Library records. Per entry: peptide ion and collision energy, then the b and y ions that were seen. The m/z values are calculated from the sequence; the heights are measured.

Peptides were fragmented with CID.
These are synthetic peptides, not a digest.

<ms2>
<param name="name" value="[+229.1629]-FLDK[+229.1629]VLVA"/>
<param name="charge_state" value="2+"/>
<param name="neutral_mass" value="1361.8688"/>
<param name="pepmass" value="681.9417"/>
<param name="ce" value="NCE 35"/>
<mass>377.239 481.807 490.323 531.342 587.884 605.350 637.418 758.534 873.561 986.645</mass>
<abundance>4 8 3 22 100 27 37 19 3 4</abundance>
<ion>"b1" "b4(2+)" "b2" "b5(2+)" "b6(2+)" "b3" "b7(2+)" "y5" "y6" "y7"</ion>
</ms2>

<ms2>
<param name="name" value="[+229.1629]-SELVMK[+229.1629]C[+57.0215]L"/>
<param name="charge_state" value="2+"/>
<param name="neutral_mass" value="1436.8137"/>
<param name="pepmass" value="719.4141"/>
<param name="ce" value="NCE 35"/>
<mass>292.133 317.202 440.253 446.245 496.795 559.329 561.317 573.852 649.390 653.867 658.397 780.431 789.438 879.499 992.583 1121.626 1146.696</mass>
<abundance>2 14 1 58 2 65 4 100 39 72 59 68 22 48 59 22 5</abundance>
<ion>"y2" "b1" "y5(2+)" "b2" "y6(2+)" "b3" "y7(2+)" "b6(2+)" "y3" "b7(2+)" "b4" "y4" "b5" "y5" "y6" "y7" "b6"</ion>
</ms2>

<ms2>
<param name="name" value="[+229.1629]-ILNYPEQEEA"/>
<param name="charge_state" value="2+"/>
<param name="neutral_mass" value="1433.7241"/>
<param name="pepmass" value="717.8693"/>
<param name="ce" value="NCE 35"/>
<mass>343.254 348.140 456.338 476.199 570.381 605.241 702.294 733.445 830.497 865.357 959.540 979.400 1087.599 1092.484 1216.641</mass>
<abundance>10 3 12 5 18 8 72 100 9 11 18 6 21 6 16</abundance>
<ion>"b1" "y3" "b2" "y4" "b3" "y5" "y6" "b4" "b5" "y7" "b6" "y8" "b7" "y9" "b8"</ion>
</ms2>

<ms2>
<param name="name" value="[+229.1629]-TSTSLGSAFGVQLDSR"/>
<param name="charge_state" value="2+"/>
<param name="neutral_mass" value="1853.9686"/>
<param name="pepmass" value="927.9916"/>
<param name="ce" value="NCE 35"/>
<mass>262.151 331.218 377.178 418.250 490.262 519.298 540.278 606.330 618.321 717.389 719.414 774.410 776.435 863.467 921.479 934.504 992.516 1079.548 1081.573 1136.569 1138.594 1237.663 1249.654 1336.686 1365.721 1437.733 1478.805 1524.765 1593.832 1680.864</mass>
<abundance>21 12 4 12 5 18 2 41 12 6 36 33 30 38 4 24 22 22 37 78 32 37 26 26 18 17 8 24 100 7</abundance>
<ion>"y2" "b1" "y3" "b2" "y4" "b3" "y10(2+)" "b4" "y5" "y6" "b5" "y7" "b6" "b7" "y8" "b8" "y9" "y10" "b9" "y11" "b10" "b11" "y12" "y13" "b12" "y14" "b13" "y15" "b14" "b15"</ion>
</ms2>

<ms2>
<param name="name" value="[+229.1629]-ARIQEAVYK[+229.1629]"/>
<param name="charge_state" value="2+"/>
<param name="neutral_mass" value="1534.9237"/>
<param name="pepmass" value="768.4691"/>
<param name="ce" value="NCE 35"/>
<mass>301.207 376.276 414.250 449.769 457.308 499.303 539.339 540.319 570.393 580.835 618.369 638.407 698.451 709.445 827.494 838.487 898.531 966.546 997.599 1079.630 1160.662 1235.731</mass>
<abundance>5 52 2 4 22 7 78 23 6 7 13 25 19 100 77 15 17 16 48 36 40 2</abundance>
<ion>"b1" "y1" "b5(2+)" "b6(2+)" "b2" "b7(2+)" "y2" "y7(2+)" "b3" "b8(2+)" "y8(2+)" "y3" "b4" "y4" "b5" "y5" "b6" "y6" "b7" "y7" "b8" "y8"</ion>
</ms2>

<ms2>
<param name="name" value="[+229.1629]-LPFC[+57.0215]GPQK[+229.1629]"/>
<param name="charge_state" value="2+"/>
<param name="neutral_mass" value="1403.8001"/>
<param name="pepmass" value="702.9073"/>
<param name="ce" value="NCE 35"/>
<mass>343.254 376.276 409.723 440.307 504.334 531.784 587.375 601.387 658.409 747.406 804.428 818.439 965.508 1029.539 1062.560</mass>
<abundance>36 8 4 1 2 19 4 12 21 5 4 13 4 3 100</abundance>
<ion>"b1" "y1" "y5(2+)" "b2" "y2" "y7(2+)" "b3" "y3" "y4" "b4" "b5" "y5" "y6" "b7" "y7"</ion>
</ms2>

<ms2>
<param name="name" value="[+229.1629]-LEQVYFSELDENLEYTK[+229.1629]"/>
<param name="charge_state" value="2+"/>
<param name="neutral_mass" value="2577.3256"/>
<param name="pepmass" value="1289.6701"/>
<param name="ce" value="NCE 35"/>
<mass>376.276 472.297 477.323 600.355 640.387 699.424 769.429 858.930 862.487 882.513 996.556 1009.556 1096.588 1118.547 1125.599 1225.630 1240.626 1338.714 1353.710 1453.741 1482.753 1569.785 1582.784 1696.827 1716.853 1809.911 1879.916 1938.953 1978.985</mass>
<abundance>10 33 27 62 47 69 23 1 71 18 29 66 24 4 96 69 60 34 47 100 25 77 21 16 51 19 65 29 15</abundance>
<ion>"y1" "b2" "y2" "b3" "y3" "b4" "y4" "y12(2+)" "b5" "y5" "y6" "b6" "b7" "y16(2+)" "y7" "b8" "y8" "b9" "y9" "b10" "y10" "y11" "b11" "b12" "y12" "b13" "y13" "b14" "y14"</ion>
</ms2>

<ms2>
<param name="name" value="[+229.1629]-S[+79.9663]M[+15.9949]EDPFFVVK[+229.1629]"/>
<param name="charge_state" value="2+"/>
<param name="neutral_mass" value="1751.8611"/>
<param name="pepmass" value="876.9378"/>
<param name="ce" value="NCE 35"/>
<mass>376.276 397.169 475.344 574.413 673.247 721.481 788.273 868.549 965.602 1032.395 1080.629 1179.463 1209.672 1278.531 1356.707 1377.600</mass>
<abundance>16 3 10 8 5 6 50 2 100 2 9 3 2 5 3 6</abundance>
<ion>"y1" "b1" "y2" "y3" "b3" "y4" "b4" "y5" "y6" "b6" "y7" "b7" "y8" "b8" "y9" "b9"</ion>
</ms2>

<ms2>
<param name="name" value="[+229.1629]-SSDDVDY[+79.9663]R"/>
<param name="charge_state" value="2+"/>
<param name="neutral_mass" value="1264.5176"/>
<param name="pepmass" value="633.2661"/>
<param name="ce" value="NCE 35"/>
<mass>317.202 404.234 418.149 519.261 533.176 733.357 747.271 848.383 949.330 1091.413</mass>
<abundance>1 1 100 20 2 3 11 89 2 3</abundance>
<ion>"b1" "b2" "y2" "b3" "y3" "b5" "y5" "b6" "y7" "b7"</ion>
</ms2>

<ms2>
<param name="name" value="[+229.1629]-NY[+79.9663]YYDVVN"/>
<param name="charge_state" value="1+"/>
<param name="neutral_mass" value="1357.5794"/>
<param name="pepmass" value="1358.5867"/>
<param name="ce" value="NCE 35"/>
<mass>587.243 750.306 913.369 1028.396 1127.465 1226.533</mass>
<abundance>4 8 12 76 59 100</abundance>
<ion>"b2" "b3" "b4" "b5" "b6" "b7"</ion>
</ms2>